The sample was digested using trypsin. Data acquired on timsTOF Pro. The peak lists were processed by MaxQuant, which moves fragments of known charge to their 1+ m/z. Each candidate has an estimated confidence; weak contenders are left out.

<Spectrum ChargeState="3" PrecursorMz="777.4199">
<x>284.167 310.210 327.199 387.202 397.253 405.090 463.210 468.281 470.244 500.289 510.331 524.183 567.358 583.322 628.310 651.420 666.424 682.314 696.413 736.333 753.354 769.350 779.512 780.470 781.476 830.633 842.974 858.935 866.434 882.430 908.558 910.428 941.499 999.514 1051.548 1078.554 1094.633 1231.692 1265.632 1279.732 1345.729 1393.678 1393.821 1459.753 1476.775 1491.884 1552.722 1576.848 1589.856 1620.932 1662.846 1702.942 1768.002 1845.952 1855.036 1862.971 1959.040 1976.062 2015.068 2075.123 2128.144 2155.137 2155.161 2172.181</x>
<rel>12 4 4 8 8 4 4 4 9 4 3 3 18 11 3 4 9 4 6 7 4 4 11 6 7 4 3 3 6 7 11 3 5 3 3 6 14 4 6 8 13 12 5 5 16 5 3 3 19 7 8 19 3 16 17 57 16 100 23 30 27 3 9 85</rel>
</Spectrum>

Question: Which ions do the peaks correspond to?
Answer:
- y(2), 284.17
- y(3), 397.25
- y(5), 567.36
- y(6), 666.42
- y(7), 779.51
- y(8), 908.56
- y(9), 1094.63
- y(10), 1231.69
- y(11), 1345.73
- y(12), 1476.78
- y(13), 1589.86
- y(14), 1702.94
- y(15), 1862.97
- y(16), 1976.06
- y(17), 2075.12
- y(18), 2172.18
- b(5), 468.28
- b(6), 628.31
- y(12)-NH3, 1459.75
- y(14)-H2O++, 842.97
- y(15)-NH3, 1845.95
- y(16)-NH3, 1959.04
- y(18)-NH3, 2155.16
- internal PVL, 310.21
- internal LC[+57.0215]L, 387.20
- internal PVLC[+57.0215], 470.24
- internal LC[+57.0215]LL, 500.29
- internal PVLC[+57.0215]L, 583.32
- internal PVLC[+57.0215]LL, 696.41

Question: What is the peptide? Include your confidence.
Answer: ASPVLC[+57.0215]LLMNHWELVGLIHK (99%)